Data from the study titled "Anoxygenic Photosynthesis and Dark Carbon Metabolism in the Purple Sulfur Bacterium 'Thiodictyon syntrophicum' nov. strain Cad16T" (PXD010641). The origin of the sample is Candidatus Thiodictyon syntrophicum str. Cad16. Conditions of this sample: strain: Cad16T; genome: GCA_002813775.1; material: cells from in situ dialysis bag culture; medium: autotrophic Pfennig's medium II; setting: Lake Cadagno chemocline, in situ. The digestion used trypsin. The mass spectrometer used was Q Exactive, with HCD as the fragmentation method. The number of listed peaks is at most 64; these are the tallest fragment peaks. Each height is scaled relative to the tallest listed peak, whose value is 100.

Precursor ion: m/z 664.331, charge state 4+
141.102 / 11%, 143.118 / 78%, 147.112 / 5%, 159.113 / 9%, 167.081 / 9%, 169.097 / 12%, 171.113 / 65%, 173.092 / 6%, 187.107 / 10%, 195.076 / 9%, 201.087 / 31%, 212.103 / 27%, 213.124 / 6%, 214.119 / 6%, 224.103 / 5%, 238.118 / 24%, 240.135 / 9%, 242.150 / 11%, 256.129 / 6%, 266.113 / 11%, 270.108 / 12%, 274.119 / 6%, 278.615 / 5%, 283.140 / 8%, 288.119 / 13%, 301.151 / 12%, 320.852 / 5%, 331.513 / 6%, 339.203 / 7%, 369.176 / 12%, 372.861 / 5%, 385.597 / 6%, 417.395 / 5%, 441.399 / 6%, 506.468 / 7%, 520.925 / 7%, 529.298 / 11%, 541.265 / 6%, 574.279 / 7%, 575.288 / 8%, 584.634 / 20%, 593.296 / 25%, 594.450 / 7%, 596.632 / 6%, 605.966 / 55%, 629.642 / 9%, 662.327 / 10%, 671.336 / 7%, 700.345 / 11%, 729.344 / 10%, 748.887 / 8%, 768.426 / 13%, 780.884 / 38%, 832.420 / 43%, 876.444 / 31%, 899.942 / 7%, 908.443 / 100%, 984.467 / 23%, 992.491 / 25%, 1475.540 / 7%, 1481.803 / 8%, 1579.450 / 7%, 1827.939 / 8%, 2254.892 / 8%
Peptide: AVAESVNPAPSAPAHQSAHPAAPTM[Oxidation]TK
ID confidence: probable
Competing matches: none
Modified residues: oxidation on M25
Chemical formula: C113H180N34O38S
Calculated mass: 2653.2918 Da
Intensity explained: 74%
Cleavages seen: 9 of 26
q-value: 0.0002
Organism: Candidatus Thiodictyon
Residues whose order the peaks leave open: A1-V2, E4-N7, P10-A12, P13-H19, P20-A22, P23-T26
Identified fragments:
internal PA-CO	141.102
a2	143.118
y1	147.112
internal SV-CO	159.113
internal PA	169.097
b2	171.113
internal AE-CO	173.092
internal SV	187.107
internal AE	201.087
internal NP	212.103
internal VN	214.119
internal APS-H2O	238.118
internal APA	240.135
b3	242.150
internal APS	256.129
internal AES-H2O	270.108
internal NPA	283.140
internal AES	288.119
internal SVN	301.151
y15³⁺	520.925
y5-CH4SO	529.298
y5-H2O	575.288
y5	593.296
y18³⁺	605.966
y19³⁺	629.642
b7	671.336
y15-CH4SO²⁺	748.887
y8-CH4SO	768.426
y15²⁺	780.884
y8	832.420
y18-CH4SO²⁺	876.444
y18²⁺	908.443
y20²⁺	992.491